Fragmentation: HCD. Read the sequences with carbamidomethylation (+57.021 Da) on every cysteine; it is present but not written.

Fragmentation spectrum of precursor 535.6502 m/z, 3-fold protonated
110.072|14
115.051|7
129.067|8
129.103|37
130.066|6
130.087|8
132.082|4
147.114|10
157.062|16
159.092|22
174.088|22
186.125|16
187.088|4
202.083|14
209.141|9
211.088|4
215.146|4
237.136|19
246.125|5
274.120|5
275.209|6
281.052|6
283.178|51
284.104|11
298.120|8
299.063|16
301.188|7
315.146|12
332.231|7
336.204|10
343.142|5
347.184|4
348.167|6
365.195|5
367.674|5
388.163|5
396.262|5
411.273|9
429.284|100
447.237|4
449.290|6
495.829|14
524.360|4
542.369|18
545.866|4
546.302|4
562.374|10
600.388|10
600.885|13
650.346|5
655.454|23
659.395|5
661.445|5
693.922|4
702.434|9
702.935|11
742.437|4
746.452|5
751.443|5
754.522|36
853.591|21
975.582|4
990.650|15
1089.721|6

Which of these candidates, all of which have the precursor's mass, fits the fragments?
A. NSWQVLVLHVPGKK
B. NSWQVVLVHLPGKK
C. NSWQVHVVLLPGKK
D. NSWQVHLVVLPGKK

Which one? C, NSWQVHVVLLPGKK. Number of matched b and y ions: 11 for A, 12 for B, 15 for C and 13 for D.

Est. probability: 99%
Peaks accounted for: 110.07 (Imm-H); 129.10 (y1-18); 130.09 (y1-17); 147.11 (y1); 159.09 (Imm-W); 174.09 (a2); 186.13 (internal-GK); 202.08 (b2); 209.14 (internal-VH-28); 215.15 (y4(2+)); 237.14 (internal-VH); 246.13 (internal-SW-28); 274.12 (internal-SW); 275.21 (y2); 283.18 (internal-PGK); 315.15 (internal-WQ); 332.23 (y3); 336.20 (internal-VHV); 365.20 (internal-QVH); 367.67 (b6-18(2+)); 388.16 (b3); 396.26 (internal-LPGK); 411.27 (y4-18); 429.28 (y4); 449.29 (internal-HVVL); 495.83 (y9(2+)); 542.37 (y5); 600.89 (y11-17(2+)); 655.45 (y6); 693.92 (y12-17(2+)); 702.43 (y12(2+)); 702.94 (y12(2+) 13C); 754.52 (y7); 853.59 (y8); 990.65 (y9); 1089.72 (y10)